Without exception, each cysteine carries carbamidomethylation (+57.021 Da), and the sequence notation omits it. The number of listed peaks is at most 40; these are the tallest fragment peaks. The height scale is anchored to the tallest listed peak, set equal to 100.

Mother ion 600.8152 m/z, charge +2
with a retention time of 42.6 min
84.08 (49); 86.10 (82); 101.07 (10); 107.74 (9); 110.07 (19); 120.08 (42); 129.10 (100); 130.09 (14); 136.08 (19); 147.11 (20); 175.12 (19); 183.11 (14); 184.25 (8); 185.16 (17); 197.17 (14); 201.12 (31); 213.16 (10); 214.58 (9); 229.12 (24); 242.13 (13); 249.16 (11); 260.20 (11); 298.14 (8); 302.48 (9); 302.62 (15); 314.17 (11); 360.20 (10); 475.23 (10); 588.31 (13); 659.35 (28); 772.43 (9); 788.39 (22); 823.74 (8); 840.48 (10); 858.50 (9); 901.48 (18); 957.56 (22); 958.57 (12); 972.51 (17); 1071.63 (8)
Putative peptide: EVALEAIDNAR
Est. probability: 99%
PTMs: none
Molecular formula: C50H85N15O19
Monoisotopic mass: 1199.6146 Da
Cleavages seen: 8 of 10
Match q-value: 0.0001
Taxon: Aspergillus brasiliensis
Observed mass: 1199.616 Da
Assigned peaks: y1 at 175.12 | y3 at 360.20 | y4 at 475.23 | y5 at 588.31 | y6 at 659.35 | y7 at 788.39 | y8 at 901.48 | y9 at 972.51 | b2 at 229.12 | a2 at 201.12 | internal-ALE at 314.17 | L/I immonium at 86.10

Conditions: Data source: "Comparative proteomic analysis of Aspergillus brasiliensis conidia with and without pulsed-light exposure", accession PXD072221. The sample is from Aspergillus brasiliensis CBS 101740. Peptides were generated by digestion with trypsin. The spectra were recorded on Q Exactive HF.